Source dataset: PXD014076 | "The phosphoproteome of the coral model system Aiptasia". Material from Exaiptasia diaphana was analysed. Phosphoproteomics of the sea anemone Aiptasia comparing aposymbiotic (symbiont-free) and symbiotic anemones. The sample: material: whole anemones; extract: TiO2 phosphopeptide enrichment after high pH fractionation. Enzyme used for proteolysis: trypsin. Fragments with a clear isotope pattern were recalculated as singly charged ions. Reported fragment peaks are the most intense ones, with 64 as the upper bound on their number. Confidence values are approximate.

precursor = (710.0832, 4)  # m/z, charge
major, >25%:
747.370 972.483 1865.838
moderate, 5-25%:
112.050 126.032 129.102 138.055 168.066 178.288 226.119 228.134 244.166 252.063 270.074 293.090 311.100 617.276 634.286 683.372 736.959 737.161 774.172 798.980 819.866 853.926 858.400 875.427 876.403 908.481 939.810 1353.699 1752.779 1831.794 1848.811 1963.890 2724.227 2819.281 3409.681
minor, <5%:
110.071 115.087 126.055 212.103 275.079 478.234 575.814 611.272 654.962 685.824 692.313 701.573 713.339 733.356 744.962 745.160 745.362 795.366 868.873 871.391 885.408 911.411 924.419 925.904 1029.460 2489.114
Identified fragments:
129.102	y1-H2O
212.103	internal-PN
226.119	internal-PQ
228.134	b2
244.166	y2
478.234	y8-NH3²⁺
634.286	y5
654.962	b18³⁺
683.372	y6-CH4SO
713.339	b13²⁺
747.370	y6
858.400	y7-NH3
875.427	y7
876.403	b16²⁺
908.481	y8-CH4SO
924.419	b17-H2O²⁺
972.483	y8
1029.460	b9
1848.811	b17-NH3
1865.838	b17
2724.227	y24
Best candidate: INNTDKNNN(+0.98)GKPNPNDNPQLEM(+15.99)NPK (prob. 0.65) or INNTDKN(+0.98)NNGKPNPNDNPQLEM(+15.99)NPK (prob. 0.10) or INN(+0.98)TDKNNNGKPNPNDNPQLEM(+15.99)NPK (prob. 0.10) or INNTDKNN(+0.98)NGKPNPNDNPQLEM(+15.99)NPK (prob. 0.05)
The peaks do not settle the modification site.